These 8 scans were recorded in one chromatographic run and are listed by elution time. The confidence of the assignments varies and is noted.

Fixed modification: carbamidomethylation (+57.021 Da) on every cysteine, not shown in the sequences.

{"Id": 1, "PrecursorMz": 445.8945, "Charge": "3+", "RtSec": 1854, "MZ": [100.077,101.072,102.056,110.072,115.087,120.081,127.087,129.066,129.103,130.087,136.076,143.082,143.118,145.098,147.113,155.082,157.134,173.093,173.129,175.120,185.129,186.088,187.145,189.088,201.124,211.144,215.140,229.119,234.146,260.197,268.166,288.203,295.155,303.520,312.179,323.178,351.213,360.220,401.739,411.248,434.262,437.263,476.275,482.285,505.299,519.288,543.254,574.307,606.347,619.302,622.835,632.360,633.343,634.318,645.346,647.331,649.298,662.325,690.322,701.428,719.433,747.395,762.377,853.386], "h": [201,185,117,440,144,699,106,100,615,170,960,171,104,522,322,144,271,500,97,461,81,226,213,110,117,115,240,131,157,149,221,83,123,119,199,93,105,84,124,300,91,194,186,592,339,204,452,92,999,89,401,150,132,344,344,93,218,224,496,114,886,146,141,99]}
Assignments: none
Sequences that fit: unidentified

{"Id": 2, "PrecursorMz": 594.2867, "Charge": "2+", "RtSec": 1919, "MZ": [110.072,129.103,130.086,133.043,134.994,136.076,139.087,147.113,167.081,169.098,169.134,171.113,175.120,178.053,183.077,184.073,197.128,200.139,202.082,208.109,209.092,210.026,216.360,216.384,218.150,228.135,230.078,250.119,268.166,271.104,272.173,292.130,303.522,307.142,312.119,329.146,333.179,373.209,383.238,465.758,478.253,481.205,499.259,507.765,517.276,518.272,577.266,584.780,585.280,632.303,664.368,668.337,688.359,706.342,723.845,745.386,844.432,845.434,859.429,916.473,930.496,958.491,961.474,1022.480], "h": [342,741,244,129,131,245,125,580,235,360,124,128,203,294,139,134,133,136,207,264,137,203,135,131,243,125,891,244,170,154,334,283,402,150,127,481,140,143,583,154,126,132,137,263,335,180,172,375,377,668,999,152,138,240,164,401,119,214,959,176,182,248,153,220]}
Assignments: none
Sequences that fit: no confident match

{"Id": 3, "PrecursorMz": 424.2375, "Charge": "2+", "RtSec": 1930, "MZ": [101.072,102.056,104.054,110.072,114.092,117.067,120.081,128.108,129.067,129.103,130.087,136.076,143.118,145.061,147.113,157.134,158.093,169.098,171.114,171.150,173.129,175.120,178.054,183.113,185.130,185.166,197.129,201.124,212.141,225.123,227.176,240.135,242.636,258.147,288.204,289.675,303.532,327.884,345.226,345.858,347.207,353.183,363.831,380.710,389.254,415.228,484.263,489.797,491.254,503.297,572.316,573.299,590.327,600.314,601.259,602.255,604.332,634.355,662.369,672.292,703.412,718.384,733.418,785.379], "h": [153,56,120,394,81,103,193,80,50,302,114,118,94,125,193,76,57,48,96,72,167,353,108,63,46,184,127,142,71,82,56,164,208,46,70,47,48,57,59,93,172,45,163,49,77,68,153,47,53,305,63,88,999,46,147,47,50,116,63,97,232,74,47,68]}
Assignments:
y(1)	147.11
y(4)	503.30
y(5)	604.33
y(1)-H2O	129.10
y(1)-NH3	130.09
y(2)-NH3	201.12
b(2)-H2O	169.10
prec-H2O++	415.23
imm E	102.06
Sequences that fit:
#1 VSGTREAK	55%
#2 something else	45%

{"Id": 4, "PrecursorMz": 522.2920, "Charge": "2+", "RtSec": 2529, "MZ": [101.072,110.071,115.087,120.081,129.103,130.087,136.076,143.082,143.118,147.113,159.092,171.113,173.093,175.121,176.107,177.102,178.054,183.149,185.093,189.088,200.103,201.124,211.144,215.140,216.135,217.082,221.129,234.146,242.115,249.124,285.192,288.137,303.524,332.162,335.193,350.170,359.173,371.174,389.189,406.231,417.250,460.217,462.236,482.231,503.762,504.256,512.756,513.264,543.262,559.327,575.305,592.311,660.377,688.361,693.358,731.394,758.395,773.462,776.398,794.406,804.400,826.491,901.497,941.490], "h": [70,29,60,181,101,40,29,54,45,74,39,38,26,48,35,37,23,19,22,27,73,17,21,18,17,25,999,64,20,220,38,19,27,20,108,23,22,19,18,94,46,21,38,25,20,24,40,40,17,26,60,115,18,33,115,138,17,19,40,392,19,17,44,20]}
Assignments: none
Sequences that fit: no peptide assigned

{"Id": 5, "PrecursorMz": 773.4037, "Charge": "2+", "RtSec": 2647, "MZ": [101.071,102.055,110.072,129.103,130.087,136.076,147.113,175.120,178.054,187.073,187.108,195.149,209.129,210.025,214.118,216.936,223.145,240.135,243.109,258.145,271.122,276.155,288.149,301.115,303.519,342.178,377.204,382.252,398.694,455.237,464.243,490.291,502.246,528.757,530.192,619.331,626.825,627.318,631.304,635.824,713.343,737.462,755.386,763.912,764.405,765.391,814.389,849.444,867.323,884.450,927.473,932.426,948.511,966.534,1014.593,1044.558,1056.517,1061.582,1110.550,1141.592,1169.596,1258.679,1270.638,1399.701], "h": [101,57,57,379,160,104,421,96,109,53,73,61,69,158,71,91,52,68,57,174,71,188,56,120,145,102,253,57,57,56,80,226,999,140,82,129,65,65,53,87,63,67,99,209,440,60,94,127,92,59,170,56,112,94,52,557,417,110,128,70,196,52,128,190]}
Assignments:
y(1)	147.11
y(2)	276.16
y(3)	377.20
y(4)	490.29
y(5)	619.33
y(9)	1044.56
b(2)	288.15
b(4)	502.25
b(6)	713.34
b(7)	814.39
b(8)	927.47
b(8)++	464.24
b(9)	1056.52
b(9)++	528.76
b(10)	1169.60
b(11)	1270.64
b(11)++	635.82
b(12)	1399.70
y(1)-H2O	129.10
y(1)-NH3	130.09
y(2)-H2O	258.15
b(2)-NH3	271.12
b(7)-H2O++	398.69
b(8)-H2O++	455.24
b(11)-H2O++	626.83
b(11)-NH3++	627.32
prec-H2O++	764.41
imm E	102.06
Sequences that fit:
#1 MRVDPNTLELTEK	99%
Monoisotopic mass: 1544.7868 Da | Precursor error: +3.9 ppm | Cleavages seen: 9 of 12

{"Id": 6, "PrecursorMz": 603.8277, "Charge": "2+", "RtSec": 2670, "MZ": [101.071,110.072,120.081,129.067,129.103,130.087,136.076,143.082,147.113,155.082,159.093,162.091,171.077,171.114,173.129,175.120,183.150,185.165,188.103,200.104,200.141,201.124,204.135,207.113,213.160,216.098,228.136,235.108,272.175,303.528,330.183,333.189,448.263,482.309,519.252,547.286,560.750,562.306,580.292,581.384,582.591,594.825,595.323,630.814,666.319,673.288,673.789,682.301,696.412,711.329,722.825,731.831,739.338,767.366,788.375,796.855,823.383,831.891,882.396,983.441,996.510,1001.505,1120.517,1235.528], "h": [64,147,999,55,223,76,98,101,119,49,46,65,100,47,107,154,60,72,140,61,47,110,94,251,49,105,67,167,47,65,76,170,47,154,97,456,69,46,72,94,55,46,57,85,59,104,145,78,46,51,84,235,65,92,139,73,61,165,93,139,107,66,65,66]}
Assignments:
y(1)	175.12
y(2)	272.18
y(4)	482.31
y(5)	581.38
y(6)	696.41
y(9)	996.51
y(10)++	547.29
a(2)	183.15
prec-H2O++	594.83
prec-NH3++	595.32
Sequences that fit:
#1 LPGNEDVPLPR	95%
Monoisotopic mass: 1205.6404 Da | Precursor error: +0.3 ppm | Cleavages seen: 7 of 10

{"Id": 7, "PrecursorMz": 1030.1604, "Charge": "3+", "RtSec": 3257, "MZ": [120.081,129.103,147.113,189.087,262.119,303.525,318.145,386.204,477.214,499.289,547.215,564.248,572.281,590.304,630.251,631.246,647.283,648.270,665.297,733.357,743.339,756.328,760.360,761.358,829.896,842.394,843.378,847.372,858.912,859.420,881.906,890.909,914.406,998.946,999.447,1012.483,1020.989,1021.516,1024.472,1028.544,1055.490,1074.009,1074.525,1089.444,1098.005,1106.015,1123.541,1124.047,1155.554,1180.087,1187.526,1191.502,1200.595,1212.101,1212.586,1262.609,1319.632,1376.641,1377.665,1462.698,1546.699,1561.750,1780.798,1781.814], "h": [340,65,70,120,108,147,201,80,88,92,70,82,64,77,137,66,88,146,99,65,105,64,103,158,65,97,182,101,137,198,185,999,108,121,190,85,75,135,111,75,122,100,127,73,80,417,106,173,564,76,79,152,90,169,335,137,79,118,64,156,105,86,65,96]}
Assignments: none
Sequences that fit: no peptide assigned

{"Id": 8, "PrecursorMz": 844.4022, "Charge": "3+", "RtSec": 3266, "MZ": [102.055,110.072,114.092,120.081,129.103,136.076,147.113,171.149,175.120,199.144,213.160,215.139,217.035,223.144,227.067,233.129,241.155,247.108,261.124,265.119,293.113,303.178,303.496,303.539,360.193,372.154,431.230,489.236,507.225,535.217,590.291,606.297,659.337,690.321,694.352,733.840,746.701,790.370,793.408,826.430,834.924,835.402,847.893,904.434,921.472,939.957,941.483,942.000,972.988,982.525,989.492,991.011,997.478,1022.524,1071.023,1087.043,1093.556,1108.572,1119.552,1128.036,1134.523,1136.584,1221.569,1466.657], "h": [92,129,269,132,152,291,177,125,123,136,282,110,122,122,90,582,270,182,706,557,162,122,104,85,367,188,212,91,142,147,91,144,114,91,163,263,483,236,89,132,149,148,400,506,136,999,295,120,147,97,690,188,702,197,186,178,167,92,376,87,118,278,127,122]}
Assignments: none
Sequences that fit: unassigned

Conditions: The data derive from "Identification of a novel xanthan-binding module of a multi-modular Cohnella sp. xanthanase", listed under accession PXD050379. In terms of species, the sample is from Cohnella sp. Peptides were generated by digestion with trypsin. Fragmentation by HCD; spectra measured on Q Exactive HF.